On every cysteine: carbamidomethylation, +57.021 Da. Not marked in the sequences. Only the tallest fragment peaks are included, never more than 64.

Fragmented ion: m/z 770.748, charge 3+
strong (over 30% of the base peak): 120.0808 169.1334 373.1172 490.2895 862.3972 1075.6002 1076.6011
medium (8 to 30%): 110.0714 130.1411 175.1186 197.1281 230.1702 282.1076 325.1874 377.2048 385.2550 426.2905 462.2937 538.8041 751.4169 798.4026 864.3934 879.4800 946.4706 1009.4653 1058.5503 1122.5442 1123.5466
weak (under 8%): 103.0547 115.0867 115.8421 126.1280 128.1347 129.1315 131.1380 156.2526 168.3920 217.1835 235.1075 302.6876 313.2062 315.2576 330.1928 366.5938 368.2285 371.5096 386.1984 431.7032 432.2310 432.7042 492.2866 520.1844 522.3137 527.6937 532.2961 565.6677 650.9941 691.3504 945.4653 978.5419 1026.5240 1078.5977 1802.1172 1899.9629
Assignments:
| m/z | ion |
|---|---|
| 110.07 | immonium H |
| 120.08 | immonium F |
| 175.12 | y1 |
| 325.19 | int. PVQ |
| 368.23 | y3-NH3 |
| 373.12 | int. PCD |
| 385.26 | y3 |
| 520.18 | int. PCDF |
| 522.31 | y4 |
| 691.35 | int. PVQTQH |
| 751.42 | y6 |
| 879.48 | y7 |
| 978.54 | y8 |
| 1075.60 | y9 |
| 1076.60 | y9 13C |
| 1122.54 | b9 |
| 1123.55 | b9 13C |
Possible peptides:
1. TKM[+15.9949]IPCDFLIPVQTQHPIR (confidence 99%)
Protein: Glucose-6-phosphate isomerase (GPI, P06744); Protein positions: 399-417; Species: Homo sapiens; Observed mass: 2309.222 Da

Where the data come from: The sample analysed here came from Homo sapiens. Human lung cancer cell line U1810 was transfected with a miR-372-3p mimic (AAGUGC seed motif) or a control siRNA, in biological triplicate. Proteome changes were measured by TMT-10plex labelling with HiRIEF fractionation to find targets of AAGUGC-microRNAs. The sample: strain: U1810; material: lung cancer cell line cells; time: 32 h after transfection; method: TMT-10plex, HiRIEF, Q Exactive. These are HCD spectra.